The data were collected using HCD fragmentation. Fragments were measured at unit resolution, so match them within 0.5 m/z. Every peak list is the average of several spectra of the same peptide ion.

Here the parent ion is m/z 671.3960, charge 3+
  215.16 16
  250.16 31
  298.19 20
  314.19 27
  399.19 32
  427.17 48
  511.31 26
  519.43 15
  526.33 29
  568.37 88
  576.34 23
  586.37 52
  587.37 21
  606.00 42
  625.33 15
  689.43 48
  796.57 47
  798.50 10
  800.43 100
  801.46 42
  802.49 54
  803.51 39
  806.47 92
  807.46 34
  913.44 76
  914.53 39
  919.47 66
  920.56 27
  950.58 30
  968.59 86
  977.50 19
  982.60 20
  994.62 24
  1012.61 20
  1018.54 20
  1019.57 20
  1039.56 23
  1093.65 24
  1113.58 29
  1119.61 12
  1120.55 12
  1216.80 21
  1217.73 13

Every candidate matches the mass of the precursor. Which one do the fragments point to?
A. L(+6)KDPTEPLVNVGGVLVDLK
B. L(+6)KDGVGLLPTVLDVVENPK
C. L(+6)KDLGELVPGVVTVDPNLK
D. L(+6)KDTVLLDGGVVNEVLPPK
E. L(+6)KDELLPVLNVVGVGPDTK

Best fit: B

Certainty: high
Annotation: y5 = 586.37, y7 = 800.43, y8 = 913.44, y9 = 1012.61, y10 = 1113.58, y11++ = 606.00, b5 = 519.43, b6 = 576.34, b7 = 689.43, b8 = 802.49, b10-H2O = 982.60, y5 13C = 587.37, y7 13C = 801.46, y8 13C = 914.53